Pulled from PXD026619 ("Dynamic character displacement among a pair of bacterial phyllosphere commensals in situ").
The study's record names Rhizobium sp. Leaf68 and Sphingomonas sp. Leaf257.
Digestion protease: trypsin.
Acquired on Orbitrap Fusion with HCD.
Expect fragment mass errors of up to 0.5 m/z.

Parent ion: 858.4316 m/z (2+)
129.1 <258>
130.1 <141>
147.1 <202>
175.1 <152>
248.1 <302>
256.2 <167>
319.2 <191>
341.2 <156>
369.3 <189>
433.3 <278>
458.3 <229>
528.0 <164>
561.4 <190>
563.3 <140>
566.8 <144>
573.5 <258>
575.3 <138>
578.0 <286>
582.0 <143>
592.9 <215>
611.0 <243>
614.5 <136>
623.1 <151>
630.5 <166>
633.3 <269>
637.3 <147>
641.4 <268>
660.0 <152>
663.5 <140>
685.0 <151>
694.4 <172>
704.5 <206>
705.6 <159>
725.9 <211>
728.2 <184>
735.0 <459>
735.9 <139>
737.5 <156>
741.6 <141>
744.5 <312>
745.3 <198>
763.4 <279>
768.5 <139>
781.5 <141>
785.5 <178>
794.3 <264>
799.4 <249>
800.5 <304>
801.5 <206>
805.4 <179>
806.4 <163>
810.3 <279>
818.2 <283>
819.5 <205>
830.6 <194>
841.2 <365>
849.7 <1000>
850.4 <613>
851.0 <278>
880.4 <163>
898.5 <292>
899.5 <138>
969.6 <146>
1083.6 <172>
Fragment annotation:
| m/z | ion |
|---|---|
| 129.1 | y1-H2O |
| 147.1 | y1 |
| 248.1 | y2 |
| 319.2 | y3 |
| 433.3 | y4 |
| 633.3 | y6 |
| 637.3 | y12²⁺ |
| 735.0 | b14²⁺ |
| 737.5 | y14²⁺ |
| 799.4 | b7 |
| 849.7 | p-H2O²⁺ |
| 850.4 | p-NH3²⁺ |
| 880.4 | b8-H2O |
| 898.5 | b8 |
| 899.5 | b8+i |
| 1083.6 | b10 |
Likeliest peptide: ELAEREAVANAENATK (99%)
Mods: none
Formula: C70H118N22O28
Calculated monoisotopic mass: 1714.8486 Da
Precursor mass error: +0.0 ppm
Explained intensity: 34%
Backbone bonds with an ion: 9 of 15
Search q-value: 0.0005
Residues whose order the peaks leave open: E1-L2, A3-E4, R5-A7, A9-N10, A11-E12